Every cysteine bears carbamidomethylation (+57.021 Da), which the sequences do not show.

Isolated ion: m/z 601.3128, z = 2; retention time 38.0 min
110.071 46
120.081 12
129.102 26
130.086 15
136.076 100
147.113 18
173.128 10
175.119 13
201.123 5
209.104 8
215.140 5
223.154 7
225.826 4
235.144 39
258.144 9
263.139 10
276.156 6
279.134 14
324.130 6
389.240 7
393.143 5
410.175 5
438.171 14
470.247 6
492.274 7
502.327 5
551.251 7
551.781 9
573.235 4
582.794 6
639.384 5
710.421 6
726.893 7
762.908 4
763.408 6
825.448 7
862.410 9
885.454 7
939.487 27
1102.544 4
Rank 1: VYNDAHILEK (almost certain, 99%)
PTMs: none
Molecular formula: C54H84N14O17
Calculated mass: 1200.6139 Da
Error: -2.4 ppm
Explained intensity: 74%
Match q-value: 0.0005
Source protein: Protein polybromo-1 (PBRM1, Q86U86)
Residues: 607-616
Protein's organism: Homo sapiens
Observed mass: 1200.611 Da
Specificity: one end was not made by the enzyme
Order not shown by the fragments: none
Ions assigned: 110.071 (imm. H) | 129.102 (y1-H2O) | 130.086 (y1-NH3) | 136.076 (imm. Y) | 147.113 (y1) | 209.104 (internal AH) | 235.144 (a2) | 258.144 (y2-H2O) | 263.139 (b2) | 276.156 (y2) | 324.130 (internal DAH) | 389.240 (y3) | 393.143 (internal YND) | 438.171 (internal NDAH) | 470.247 (y8++) | 502.327 (y4) | 551.781 (y9++) | 639.384 (y5) | 710.421 (y6) | 825.448 (y7) | 939.487 (y8) | 1102.544 (y9)

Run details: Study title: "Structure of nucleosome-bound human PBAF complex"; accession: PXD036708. Sample organism: Homo sapiens. Sample details: strain: Expi293F; material: purified recombinant PBAF complex bound to acetylated nucleosome; treatment: DSS cross-linking with ADP-BeF3. Protein cleavage by trypsin. Note that the data were acquired on Q Exactive with HCD fragmentation.